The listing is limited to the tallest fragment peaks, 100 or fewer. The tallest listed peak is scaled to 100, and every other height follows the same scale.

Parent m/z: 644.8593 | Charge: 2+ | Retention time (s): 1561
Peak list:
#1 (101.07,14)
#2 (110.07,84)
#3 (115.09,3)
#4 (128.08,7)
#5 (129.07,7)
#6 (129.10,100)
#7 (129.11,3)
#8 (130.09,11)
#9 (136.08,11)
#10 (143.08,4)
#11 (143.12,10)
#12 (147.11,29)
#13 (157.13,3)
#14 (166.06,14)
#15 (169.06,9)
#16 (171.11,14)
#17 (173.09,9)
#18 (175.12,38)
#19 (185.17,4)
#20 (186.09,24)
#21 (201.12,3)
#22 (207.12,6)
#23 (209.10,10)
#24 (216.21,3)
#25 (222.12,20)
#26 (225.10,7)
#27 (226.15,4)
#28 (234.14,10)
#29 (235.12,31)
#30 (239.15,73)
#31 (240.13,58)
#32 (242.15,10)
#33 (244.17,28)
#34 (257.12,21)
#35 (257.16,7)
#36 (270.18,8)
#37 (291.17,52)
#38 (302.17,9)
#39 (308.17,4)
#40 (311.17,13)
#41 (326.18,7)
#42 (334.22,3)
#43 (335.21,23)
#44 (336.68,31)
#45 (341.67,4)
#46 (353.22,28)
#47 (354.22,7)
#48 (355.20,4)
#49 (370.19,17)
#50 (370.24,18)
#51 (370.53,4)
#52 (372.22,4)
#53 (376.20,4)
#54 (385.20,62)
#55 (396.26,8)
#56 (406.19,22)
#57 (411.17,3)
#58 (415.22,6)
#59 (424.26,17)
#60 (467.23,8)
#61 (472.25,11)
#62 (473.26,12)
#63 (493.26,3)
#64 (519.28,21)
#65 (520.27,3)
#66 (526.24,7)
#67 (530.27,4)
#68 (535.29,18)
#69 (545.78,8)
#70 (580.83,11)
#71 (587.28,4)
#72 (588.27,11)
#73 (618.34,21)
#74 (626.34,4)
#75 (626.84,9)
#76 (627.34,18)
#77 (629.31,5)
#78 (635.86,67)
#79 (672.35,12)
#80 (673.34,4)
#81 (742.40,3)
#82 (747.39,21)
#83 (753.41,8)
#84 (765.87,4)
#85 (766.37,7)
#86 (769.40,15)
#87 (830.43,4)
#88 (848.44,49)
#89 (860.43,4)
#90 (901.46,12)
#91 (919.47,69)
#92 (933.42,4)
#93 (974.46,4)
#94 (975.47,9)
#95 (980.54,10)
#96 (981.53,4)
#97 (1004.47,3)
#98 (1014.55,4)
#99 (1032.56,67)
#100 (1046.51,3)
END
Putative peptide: QKLATEVLDGSK, probability 99%
Modified residues: none; Formula: C55H97N15O20; Theoretical neutral mass: 1287.7034 Da; Precursor error: +0.5 ppm; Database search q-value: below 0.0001
Explained peaks: a1 = 101.07, y1-18 = 129.10, y1-17 = 130.09, y1 = 147.11, int(AT) = 173.09, y2 = 234.14, b2-18 = 239.15, b2-17 = 240.13, b2 = 257.16, y3 = 291.17, b3-17 = 353.22, b3 = 370.24, y4 = 406.19, int(LATE) = 415.22, b4-17 = 424.26, y5 = 519.28, y11^2+ = 580.83, y6 = 618.34, parent-18^2+ = 635.86, y7 = 747.39, b7-17 = 753.41, y8-18 = 830.43, y8 = 848.44, y9-18 = 901.46, y9 = 919.47, b9-18 = 980.54, b9-17 = 981.53, y10-18 = 1014.55, y10 = 1032.56

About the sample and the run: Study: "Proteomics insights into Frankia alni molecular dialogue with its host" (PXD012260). The biological material was derived from Frankia alni ACN14a. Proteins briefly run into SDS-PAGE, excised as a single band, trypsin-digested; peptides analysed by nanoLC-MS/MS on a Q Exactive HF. Sample conditions: strain: ACN14a. The digest was prepared with trypsin.